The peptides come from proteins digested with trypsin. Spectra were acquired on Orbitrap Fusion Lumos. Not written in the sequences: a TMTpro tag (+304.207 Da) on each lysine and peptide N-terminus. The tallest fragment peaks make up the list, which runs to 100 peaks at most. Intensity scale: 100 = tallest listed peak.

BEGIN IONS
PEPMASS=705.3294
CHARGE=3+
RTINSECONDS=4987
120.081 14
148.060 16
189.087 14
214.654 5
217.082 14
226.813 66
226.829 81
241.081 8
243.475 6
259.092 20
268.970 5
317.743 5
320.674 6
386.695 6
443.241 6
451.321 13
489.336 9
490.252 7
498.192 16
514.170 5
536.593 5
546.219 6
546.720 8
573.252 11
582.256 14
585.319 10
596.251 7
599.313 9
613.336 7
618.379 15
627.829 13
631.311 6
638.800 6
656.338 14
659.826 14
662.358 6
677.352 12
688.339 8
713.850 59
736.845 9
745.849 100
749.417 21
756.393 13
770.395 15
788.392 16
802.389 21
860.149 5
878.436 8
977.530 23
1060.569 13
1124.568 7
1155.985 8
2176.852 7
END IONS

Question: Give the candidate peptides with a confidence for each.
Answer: ALEMIDM[Oxidation]HGGDLFSEE (confident)

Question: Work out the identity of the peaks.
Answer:
120.081  F immonium
148.060  y1
259.092  y2-H2O
489.336  b2
618.379  b3
631.311  b8²⁺
659.826  b9²⁺
688.339  b10²⁺
736.845  b11-H2O²⁺
745.849  b11²⁺
749.417  b4
802.389  b12²⁺
977.530  b6
1060.569  b7-CH4SO
1124.568  b7

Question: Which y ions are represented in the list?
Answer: y1.